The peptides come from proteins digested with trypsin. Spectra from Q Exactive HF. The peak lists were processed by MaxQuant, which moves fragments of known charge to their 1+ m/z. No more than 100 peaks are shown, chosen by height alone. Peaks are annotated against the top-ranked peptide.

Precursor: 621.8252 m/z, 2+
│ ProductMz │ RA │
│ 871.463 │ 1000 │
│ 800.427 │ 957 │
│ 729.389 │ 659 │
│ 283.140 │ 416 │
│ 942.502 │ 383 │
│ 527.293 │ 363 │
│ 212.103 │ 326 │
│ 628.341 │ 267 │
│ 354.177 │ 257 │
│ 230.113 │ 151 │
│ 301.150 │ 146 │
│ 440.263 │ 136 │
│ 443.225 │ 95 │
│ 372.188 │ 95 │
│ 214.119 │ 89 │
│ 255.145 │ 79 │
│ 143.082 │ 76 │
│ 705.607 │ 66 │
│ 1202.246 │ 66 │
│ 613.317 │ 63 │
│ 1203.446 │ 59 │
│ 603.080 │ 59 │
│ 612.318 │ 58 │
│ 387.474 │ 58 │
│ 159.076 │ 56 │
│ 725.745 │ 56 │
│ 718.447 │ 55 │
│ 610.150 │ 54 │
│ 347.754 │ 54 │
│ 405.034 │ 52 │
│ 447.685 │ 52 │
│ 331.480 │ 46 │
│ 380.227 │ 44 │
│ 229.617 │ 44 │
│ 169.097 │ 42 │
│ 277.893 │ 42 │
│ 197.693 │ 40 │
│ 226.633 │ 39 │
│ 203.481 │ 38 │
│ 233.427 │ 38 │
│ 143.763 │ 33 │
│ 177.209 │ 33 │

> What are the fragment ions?
| m/z | ion |
|---|---|
| 440.263 | y(4) |
| 527.293 | y(5) +S |
| 628.341 | y(6) +T |
| 729.389 | y(7) +T |
| 800.427 | y(8) +A |
| 871.463 | y(9) +A |
| 942.502 | y(10) +A |
| 143.082 | b(2) +AA |
| 230.113 | b(3) +S |
| 301.150 | b(4) +A |
| 372.188 | b(5) +A |
| 443.225 | b(6) +A |
| 255.145 | y(2)-NH3 |
| 212.103 | b(3)-H2O |
| 283.140 | b(4)-H2O |
| 354.177 | b(5)-H2O |
| 613.317 | p-NH3 2+ |
| 159.076 | int(AS) |
| 169.097 | int(PA) |
| 214.119 | int(AAA) |

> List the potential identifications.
{"AASAAAATTSPAPR": "secure"}

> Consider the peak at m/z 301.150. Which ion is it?
The ion b(4) gives the peak at m/z 301.150; it corresponds to the first 4 residues (AASA), charge 1+.

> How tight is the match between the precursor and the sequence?
The calculated m/z equals 621.8255; accordingly, the error equals -0.5 ppm.